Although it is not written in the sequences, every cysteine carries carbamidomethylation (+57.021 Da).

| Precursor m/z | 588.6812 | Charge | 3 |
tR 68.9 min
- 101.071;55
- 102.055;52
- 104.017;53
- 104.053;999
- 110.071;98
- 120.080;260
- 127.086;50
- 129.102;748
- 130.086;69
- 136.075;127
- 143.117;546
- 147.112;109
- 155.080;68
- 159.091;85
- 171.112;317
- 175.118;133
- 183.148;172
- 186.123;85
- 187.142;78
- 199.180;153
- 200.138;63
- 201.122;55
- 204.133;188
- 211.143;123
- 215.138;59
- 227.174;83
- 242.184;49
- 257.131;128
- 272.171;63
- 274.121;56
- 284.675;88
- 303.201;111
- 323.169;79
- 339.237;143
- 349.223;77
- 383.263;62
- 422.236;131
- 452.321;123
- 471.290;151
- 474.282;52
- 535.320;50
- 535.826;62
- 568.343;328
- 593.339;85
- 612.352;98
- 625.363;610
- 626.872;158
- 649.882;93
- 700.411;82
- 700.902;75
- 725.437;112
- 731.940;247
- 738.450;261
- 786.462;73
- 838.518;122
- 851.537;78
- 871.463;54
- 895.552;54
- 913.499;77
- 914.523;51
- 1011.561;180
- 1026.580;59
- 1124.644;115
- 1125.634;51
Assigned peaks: [(147.112, "y1 +K"), (204.133, "y2 +G"), (303.201, "y3 +V"), (471.290, "y5 +PA"), (568.343, "y6 +P"), (284.675, "y6++"), (625.363, "y7 +G"), (738.450, "y8 +L"), (851.537, "y9 +I"), (1011.561, "y10 +C"), (1124.644, "y11 +I"), (626.872, "y12++ +K"), (731.940, "y14++ +PI"), (171.112, "b2 +GL"), (913.499, "b8"), (1026.580, "b9 +I"), (129.102, "y1-H2O"), (130.086, "y1-NH3"), (186.123, "y2-H2O"), (143.117, "a2"), (127.086, "internal GP-CO"), (155.080, "internal GP"), (183.148, "internal PI-CO"), (199.180, "internal IL-CO"), (211.143, "internal PI"), (227.174, "internal IL"), (242.184, "internal IK"), (274.121, "internal IC"), (323.169, "internal GPPA"), (339.237, "internal PIK"), (422.236, "internal PPAVG"), (452.321, "internal PIKI"), (612.352, "internal PIKIC"), (725.437, "internal PIKICI"), (104.053, "immonium M")]
Potential peptides:
  GLMPIKICILGPPAVGK	0.99
Mods: only the fixed ones
Chemical formula: C81H142N20O19S2
Theoretical neutral mass: 1763.0202 Da
Mass error: +0.9 ppm
Explained intensity: 75%
Protein match: Adenylate kinase 7 (AK7, Q96M32)
Location: 364-380
Order taken from the database: G1-L2, P4-I5, P13-A14

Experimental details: The sample was prepared from Homo sapiens. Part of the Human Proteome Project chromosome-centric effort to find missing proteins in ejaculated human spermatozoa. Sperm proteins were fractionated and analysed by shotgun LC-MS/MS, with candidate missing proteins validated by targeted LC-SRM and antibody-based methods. The sample: material: ejaculated spermatozoa. Digestion enzyme: trypsin. Which fragmentation method? HCD.